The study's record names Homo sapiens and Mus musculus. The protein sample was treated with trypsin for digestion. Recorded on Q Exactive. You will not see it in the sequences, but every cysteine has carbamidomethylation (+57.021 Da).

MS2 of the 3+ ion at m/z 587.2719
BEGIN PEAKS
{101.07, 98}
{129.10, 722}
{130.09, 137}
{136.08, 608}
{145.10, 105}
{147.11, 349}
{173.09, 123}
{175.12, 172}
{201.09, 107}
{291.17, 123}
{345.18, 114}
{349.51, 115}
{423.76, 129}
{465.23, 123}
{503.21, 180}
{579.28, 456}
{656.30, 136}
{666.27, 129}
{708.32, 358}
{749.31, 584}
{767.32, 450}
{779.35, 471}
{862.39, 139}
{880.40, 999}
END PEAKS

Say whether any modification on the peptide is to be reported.
None to report.

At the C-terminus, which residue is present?
That is lysine (K).

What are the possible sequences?
  KDSGDYTITAENSSGSK (confidence 0.99)

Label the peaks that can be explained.
y1-H2O = 129.10, y1-NH3 = 130.09, imm(Y) = 136.08, int(TA-CO) = 145.10, y1 = 147.11, int(TA) = 173.09, int(AE) = 201.09, y3 = 291.17, y5 = 465.23, b5 = 503.21, y6 = 579.28, b6 = 666.27, y7 = 708.32, b7-H2O = 749.31, b7 = 767.32, y8 = 779.35, b8-H2O = 862.39, b8 = 880.40

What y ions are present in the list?
y1, y3, y5, y6, y7 and y8.

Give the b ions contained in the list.
b5, b6, b7 and b8.